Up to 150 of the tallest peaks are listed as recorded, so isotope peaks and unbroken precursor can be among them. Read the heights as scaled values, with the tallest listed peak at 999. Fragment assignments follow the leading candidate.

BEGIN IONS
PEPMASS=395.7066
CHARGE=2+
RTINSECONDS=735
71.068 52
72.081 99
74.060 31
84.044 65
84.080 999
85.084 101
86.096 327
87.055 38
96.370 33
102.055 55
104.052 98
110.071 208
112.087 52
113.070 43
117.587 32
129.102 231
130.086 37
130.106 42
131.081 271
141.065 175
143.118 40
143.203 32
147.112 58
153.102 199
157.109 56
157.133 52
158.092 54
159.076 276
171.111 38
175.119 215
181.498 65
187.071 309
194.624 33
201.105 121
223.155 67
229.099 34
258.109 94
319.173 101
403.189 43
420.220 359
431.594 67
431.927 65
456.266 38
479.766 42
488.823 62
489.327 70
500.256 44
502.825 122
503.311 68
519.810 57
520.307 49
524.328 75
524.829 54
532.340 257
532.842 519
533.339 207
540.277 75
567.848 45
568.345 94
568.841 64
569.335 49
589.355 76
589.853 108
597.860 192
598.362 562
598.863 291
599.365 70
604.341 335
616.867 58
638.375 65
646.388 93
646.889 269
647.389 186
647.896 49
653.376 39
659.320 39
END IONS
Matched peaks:
T immonium: 74.060
E-H2O immonium: 84.044
L/I immonium: 86.096
E immonium: 102.055
R-NH3 immonium: 112.087
y1-H2O: 157.109
y1-NH3: 158.092
a2: 159.076
y1: 175.119
b2: 187.071
b3: 258.109
y3: 319.173
y4-NH3: 403.189
y4: 420.220
y6: 604.341
What it could be:
#1 GEALTGSR - 0.98
Modified residues: none
Precursor mass error: +0.7 ppm
Share of listed intensity explained: 24%
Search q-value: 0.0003
Protein's organism: Toxoplasma gondii
Neutral mass: 789.399 Da
Residues the ladder does not order: G1-E2, G6-S7

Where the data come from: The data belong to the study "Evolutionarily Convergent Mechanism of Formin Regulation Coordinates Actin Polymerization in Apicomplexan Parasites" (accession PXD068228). The sample was taken from Toxoplasma gondii ME49. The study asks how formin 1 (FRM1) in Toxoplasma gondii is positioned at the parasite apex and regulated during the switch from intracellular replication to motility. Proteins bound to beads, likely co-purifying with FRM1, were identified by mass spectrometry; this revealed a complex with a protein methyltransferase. Sample details: strain: ME49; extract: in-gel tryptic digest. Protease used: trypsin. The data come from Orbitrap Eclipse.